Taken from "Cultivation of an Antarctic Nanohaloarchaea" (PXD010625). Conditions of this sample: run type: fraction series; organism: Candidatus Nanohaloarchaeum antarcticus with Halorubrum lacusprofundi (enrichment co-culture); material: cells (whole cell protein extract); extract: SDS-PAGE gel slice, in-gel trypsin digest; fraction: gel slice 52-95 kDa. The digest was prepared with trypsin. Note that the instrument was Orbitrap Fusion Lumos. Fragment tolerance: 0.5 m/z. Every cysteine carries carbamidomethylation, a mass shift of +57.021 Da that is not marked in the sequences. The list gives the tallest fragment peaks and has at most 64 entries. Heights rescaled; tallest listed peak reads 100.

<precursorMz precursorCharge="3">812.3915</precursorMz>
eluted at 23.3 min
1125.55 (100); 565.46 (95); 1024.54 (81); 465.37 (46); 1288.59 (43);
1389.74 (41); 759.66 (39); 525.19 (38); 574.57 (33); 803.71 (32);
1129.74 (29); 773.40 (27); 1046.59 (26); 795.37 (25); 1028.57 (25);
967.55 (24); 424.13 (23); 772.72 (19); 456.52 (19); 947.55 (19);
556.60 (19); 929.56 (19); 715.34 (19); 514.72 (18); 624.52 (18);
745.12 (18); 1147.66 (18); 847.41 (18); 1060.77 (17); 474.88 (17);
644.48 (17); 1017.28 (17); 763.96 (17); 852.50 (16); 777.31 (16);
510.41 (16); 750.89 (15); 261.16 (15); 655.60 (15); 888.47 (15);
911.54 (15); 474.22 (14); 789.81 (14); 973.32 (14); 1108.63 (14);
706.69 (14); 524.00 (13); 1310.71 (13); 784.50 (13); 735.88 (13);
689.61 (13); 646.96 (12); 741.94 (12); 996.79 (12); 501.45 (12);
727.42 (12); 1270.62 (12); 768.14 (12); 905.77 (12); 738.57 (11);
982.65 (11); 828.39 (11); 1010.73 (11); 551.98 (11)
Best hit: LQQHHTTTVTYTGDNNVTYNK
Confidence: firm
Molecular formula: C104H159N31O37
Calculated mass: 2434.1513 Da
Precursor mass error: +0.6 ppm
Explained intensity: 58%
Cleavages seen: 16 of 20
Residues the ladder does not order: L1-Q3
Ions assigned: 1125.55 -> y10, 565.46 -> b10-H2O 2+, 1024.54 -> y9, 1288.59 -> y11, 1389.74 -> y12, 525.19 -> y4, 574.57 -> b10 2+, 1046.59 -> b9, 795.37 -> y14 2+, 1028.57 -> b9-H2O, 967.55 -> y8, 424.13 -> y3, 947.55 -> b8, 929.56 -> b8-H2O, 624.52 -> y5, 745.12 -> y13 2+, 1147.66 -> b10, 644.48 -> b5, 763.96 -> b20 3+, 852.50 -> y7, 261.16 -> y2, 474.22 -> b8 2+, 706.69 -> b12 2+, 524.00 -> b9 2+, 1310.71 -> b11, 689.61 -> y18 3+, 646.96 -> b11-H2O 2+, 727.42 -> b6-H2O, 738.57 -> y6, 828.39 -> b7-H2O